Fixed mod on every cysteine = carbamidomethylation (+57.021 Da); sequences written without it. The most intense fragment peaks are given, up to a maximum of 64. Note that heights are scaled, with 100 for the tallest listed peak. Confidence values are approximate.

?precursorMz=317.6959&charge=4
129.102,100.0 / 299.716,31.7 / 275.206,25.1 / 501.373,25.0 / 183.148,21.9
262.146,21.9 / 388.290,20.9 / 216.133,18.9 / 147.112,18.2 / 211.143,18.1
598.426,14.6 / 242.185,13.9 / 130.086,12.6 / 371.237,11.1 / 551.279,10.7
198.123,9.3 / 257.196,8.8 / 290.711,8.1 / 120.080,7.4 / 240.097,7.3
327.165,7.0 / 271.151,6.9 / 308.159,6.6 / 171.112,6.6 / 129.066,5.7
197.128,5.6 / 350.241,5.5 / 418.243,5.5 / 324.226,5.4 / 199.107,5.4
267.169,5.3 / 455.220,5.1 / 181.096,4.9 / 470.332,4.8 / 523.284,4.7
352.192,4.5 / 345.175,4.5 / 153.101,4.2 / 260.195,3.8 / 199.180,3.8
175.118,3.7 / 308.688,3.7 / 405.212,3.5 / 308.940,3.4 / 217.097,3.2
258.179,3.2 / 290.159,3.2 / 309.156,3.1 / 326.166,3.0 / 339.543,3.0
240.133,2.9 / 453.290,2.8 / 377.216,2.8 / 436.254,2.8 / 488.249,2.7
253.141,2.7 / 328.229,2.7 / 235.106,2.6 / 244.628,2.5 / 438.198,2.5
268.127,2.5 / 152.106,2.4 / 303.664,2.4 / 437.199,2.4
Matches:
1. SKEQ[Ammonia-loss]LTPLIKK, probability 75%
Marked peaks: 129.102 -> y1-H2O+, 299.716 -> y5++, 275.206 -> y2+, 501.373 -> y4+, 388.290 -> y3+, 216.133 -> b2+, 147.112 -> y1+, 598.426 -> y5+, 130.086 -> y1-NH3+, 551.279 -> b5-H2O+, 198.123 -> b2-H2O+, 257.196 -> y2-H2O+, 327.165 -> b3-H2O+, 350.241 -> y6++, 324.226 -> internal-PLI, 199.107 -> b2-NH3+, 345.175 -> b3+, 258.179 -> y2-NH3+, 453.290 -> y8-H2O++, 438.198 -> b4-H2O+

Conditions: Species of origin: Homo sapiens. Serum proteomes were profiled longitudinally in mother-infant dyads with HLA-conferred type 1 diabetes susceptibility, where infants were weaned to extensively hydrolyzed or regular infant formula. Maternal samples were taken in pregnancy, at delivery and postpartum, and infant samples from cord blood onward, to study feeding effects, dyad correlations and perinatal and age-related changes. Recorded for this sample: material: serum; clinical group: HLA-conferred type 1 diabetes risk; time: time of delivery. The protein sample was treated with trypsin for digestion. How were the spectra acquired? On Q Exactive HF, using HCD.